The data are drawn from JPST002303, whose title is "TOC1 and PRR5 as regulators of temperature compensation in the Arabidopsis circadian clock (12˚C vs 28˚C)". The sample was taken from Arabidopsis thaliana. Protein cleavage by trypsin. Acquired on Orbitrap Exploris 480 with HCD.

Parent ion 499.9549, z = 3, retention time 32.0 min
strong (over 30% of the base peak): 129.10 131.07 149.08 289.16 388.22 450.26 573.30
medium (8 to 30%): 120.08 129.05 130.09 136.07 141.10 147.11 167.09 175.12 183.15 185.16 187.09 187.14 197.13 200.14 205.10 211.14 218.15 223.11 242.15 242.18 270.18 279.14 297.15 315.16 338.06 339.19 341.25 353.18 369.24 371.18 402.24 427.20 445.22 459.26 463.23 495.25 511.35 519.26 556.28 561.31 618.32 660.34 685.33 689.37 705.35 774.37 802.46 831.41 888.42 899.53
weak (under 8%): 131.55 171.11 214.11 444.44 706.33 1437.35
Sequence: IKVIGVGGGGSNAVNR (0.99)
Modified residues: none; Elemental formula: C63H112N22O20; Mass error: +0.4 ppm; Intensity explained: 23%; Backbone bonds with an ion: 11 of 15; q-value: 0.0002; Neutral mass: 1496.843 Da
Ions assigned:
- 175.12: y1
- 242.18: b2
- 270.18: VIG internal
- 289.16: y2
- 341.25: b3
- 388.22: y3
- 459.26: y4
- 511.35: b5
- 556.28: y5-NH3
- 573.30: y5
- 660.34: y6
- 774.37: y8
- 888.42: y10